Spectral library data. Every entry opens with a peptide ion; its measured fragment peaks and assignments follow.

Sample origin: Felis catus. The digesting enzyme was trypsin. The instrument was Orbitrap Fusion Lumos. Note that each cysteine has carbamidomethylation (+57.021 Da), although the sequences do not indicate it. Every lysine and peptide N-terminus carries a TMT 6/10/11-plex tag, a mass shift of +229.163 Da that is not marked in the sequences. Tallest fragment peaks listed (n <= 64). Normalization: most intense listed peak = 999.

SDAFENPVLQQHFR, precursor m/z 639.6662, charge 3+
102.055	122 (imm(E))
110.071	184 (imm(H))
120.080	335 (imm(F))
136.076	148
169.133	105
171.113	92
175.119	160 (y1)
175.131	96
181.097	187
197.128	109
230.170	715 (cleaved tag)
255.174	113
269.171	141
291.179	99
294.179	91
298.442	91
317.485	85
329.238	219
343.303	90
345.720	148
359.216	682
359.717	684
368.221	423
376.275	356
388.752	158
400.276	172
401.760	217
402.261	245
403.754	127
411.267	118
415.758	281
416.260	428
432.229	231 (b2)
458.267	116
464.261	100 (y7++)
481.807	115
487.312	119
503.266	568 (b3)
504.336	268
509.341	167
537.335	635
587.306	116 (y4)
607.898	201
622.336	148 (a4)
645.496	101
650.335	545 (b4)
715.362	399 (y5)
738.425	164
739.436	280
751.382	170 (a5)
779.378	472 (b5)
828.447	999 (y6)
893.420	977 (b6)
927.517	264 (y7)
949.540	144
950.545	225
954.509	214
955.512	385
1024.567	389 (y8)
1069.598	217
1120.314	118
1121.659	229
1122.650	359
1149.313	128
Est. probability: 99%

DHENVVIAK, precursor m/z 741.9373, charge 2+
110.071	123 (imm(H))
154.337	69
158.129	116
159.879	63
162.228	78
168.202	64
170.376	73
173.682	70
176.158	107
178.239	240
188.160	84
199.292	72
230.169	838 (cleaved tag)
234.069	74
273.212	164
345.196	962 (b1)
376.275	602 (y1)
398.713	92
412.707	90 (b5++)
447.312	905 (y2)
454.260	248 (a2)
482.255	540 (b2)
560.395	851 (y3)
569.843	113 (y8++)
579.287	158
583.303	191 (a3)
611.297	543 (b3)
659.464	931 (y4)
697.346	118 (a4)
709.898	324
725.339	764 (b4)
726.332	140
729.204	100
732.932	481 (prec-H2O++)
733.424	520 (prec-NH3++)
745.909	93
758.532	332 (y5)
796.412	487 (a5)
824.407	961 (b5)
872.574	548 (y6)
895.482	147 (a6)
923.476	999 (b6)
952.582	82
1001.613	390 (y7)
1008.570	156 (a7)
1036.559	511 (b7)
1107.596	219 (b8)
1125.621	110
1138.671	375 (y8)
1236.681	107
1253.700	223
1308.709	158
1324.736	420
1325.736	818
1328.746	354
Est. probability: 99%